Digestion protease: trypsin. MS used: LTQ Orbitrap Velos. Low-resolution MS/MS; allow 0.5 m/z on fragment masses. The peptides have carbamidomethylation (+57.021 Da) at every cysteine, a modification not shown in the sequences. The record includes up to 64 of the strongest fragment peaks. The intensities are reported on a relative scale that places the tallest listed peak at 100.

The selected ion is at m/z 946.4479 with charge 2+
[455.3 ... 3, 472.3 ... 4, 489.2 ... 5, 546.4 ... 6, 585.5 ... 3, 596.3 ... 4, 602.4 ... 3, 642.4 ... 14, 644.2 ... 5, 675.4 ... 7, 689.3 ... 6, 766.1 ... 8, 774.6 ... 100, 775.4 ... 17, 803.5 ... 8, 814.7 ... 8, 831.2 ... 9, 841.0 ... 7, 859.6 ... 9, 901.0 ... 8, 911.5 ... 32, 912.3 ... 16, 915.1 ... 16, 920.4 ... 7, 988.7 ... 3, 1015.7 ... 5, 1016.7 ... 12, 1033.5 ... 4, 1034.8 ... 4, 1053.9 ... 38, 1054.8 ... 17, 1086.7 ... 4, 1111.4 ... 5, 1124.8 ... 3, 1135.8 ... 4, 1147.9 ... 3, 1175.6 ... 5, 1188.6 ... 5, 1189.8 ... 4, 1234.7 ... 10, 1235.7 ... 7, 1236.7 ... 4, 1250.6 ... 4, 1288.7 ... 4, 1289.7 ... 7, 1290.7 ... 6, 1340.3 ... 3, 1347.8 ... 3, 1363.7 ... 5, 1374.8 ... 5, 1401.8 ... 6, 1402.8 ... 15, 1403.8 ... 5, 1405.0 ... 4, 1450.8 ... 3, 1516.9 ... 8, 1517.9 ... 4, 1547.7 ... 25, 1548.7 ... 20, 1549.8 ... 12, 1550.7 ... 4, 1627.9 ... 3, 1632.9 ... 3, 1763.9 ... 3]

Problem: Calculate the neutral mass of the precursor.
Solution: 1890.881 Da = 2 × (m/z − 1.00728).

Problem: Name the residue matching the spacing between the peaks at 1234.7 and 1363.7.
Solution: The residue matching the gap of 129.0 is glutamate (E), residue mass 129.0.

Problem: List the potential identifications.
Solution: GSSIPSESNSSALEELER (prob. 0.99)

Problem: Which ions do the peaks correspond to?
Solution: y4 546.4 | y5 675.4 | y14^2 774.6 | y15^2 831.2 | y7 or b9 859.6 | y9-NH3 or b11-NH3 1016.7 | b12-H2O 1086.7 | y10 1147.9 | y11 1234.7 | y11+i 1235.7 | y12 1363.7 | y13 1450.8 | y14 1547.7 | y14+i 1548.7

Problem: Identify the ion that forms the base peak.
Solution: m/z 774.6 is y14^2: the last 14 residues (PSESNSSALEELER), charge 2+.

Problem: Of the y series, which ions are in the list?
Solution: y4, y5, y10, y11, y12, y13, y14 and y15.